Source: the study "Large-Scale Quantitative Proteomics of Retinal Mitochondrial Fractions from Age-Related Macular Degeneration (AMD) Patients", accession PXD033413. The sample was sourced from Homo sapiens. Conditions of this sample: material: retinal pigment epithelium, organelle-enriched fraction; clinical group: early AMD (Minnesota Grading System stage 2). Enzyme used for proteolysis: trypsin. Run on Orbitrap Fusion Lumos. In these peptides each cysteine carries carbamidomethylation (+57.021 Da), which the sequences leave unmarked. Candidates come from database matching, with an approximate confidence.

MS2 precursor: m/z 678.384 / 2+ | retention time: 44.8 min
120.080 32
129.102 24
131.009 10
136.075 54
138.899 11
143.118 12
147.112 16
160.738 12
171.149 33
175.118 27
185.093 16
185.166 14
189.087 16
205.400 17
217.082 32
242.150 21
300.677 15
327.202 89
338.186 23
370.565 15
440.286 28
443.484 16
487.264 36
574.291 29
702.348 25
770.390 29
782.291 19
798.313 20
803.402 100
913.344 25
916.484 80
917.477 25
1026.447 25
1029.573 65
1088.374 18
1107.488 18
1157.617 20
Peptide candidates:
#1 VVQLITQSPSQR	near certain, 99%
Mods: none
Molecular formula: C58H102N18O19
Calculated mass: 1354.7569 Da
Intensity explained: 53%
Backbone bonds with an ion: 8 of 11
Source protein: Ankyrin repeat domain-containing protein 27 (ANKRD27, Q96NW4)
Species: Homo sapiens
Neutral mass: 1354.753 Da
Residues whose order the peaks leave open: P9-Q11
Assigned peaks: a2 = 171.149 | y1 = 175.118 | int(SP) = 185.093 | int(QL) = 242.150 | b3 = 327.202 | b4 = 440.286 | y4 = 487.264 | y5 = 574.291 | y6 = 702.348 | y7 = 803.402 | y8 = 916.484 | y9 = 1029.573 | y10 = 1157.617